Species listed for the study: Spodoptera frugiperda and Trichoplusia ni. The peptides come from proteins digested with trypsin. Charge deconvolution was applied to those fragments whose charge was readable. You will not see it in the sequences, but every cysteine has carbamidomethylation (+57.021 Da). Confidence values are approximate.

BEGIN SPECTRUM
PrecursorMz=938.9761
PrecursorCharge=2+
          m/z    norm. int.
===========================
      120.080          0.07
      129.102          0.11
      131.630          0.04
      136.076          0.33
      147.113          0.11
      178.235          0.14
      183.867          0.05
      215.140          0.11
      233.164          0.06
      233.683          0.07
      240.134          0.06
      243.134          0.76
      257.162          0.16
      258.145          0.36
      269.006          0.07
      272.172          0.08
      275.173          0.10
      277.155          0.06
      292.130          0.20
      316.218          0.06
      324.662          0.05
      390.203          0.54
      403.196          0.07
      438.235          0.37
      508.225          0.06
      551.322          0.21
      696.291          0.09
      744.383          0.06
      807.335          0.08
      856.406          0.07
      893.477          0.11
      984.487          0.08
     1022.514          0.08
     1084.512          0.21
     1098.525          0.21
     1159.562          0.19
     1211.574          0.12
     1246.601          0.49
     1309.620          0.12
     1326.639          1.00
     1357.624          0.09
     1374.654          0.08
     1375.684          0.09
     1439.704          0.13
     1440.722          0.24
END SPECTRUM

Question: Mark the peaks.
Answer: 147.11 y1, 275.17 y2, 438.24 y3, 551.32 y4, 893.48 y7, 1022.51 y8, 1159.56 y9, 1246.60 y10, 1374.65 y11, 744.38 y12(2+), 243.13 b2, 390.20 b3, 984.49 b8, 1098.53 b9, 1326.64 b11, 1439.70 b12, 129.10 y1-H2O, 257.16 y2-H2O, 258.15 y2-NH3, 1357.62 y11-NH3, 1309.62 b11-NH3, 215.14 a2, 277.16 internal IY, 292.13 internal YQ, 120.08 imm F, 136.08 imm Y

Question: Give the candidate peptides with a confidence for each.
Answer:
#1 IEFLQSHENLDIYQK (firm)

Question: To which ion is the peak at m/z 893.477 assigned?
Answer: The signal at m/z 893.477 is annotated y7: the last 7 residues (NLDIYQK), charge 1+.

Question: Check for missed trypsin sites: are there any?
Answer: None were missed.

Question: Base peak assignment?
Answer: The annotation at m/z 1326.639 is b11, which stands for the first 11 residues (IEFLQSHENLD), charge 1+.